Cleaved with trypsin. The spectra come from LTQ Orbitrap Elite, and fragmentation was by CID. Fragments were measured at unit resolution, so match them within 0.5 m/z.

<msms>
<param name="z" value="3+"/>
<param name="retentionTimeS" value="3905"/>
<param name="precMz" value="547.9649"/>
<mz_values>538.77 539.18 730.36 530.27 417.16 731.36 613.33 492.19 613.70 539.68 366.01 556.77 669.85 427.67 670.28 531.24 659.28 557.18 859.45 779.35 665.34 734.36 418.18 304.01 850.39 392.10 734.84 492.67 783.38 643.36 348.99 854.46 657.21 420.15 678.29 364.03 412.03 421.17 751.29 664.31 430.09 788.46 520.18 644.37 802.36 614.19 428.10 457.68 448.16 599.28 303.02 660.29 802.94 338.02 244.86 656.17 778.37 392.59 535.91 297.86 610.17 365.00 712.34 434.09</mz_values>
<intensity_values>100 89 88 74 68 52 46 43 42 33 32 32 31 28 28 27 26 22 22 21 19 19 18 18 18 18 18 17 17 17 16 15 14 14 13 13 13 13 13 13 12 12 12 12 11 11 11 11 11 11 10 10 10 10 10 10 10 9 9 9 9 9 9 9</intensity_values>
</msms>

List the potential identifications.
* SSRPEILAEEIIER [confident, 99%]

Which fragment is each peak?
ion	m/z
y2	304.01
b7++	392.10
y3	417.16
y3 isotope	418.18
b8++	427.67
y7++	430.09
b9++	492.19
y4	530.27
y4 isotope	531.24
b5-H2O	539.18
b10++	556.77
b5	557.18
b11++	613.33
y5	659.28
y5 isotope	660.29
b12++	669.85
b6	670.28
y12++ or b13++	734.36
b7	783.38
y6	788.46
b8	854.46
y7	859.45

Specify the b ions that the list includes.
b5, b6, b7, b8, b9, b10, b11 and b12.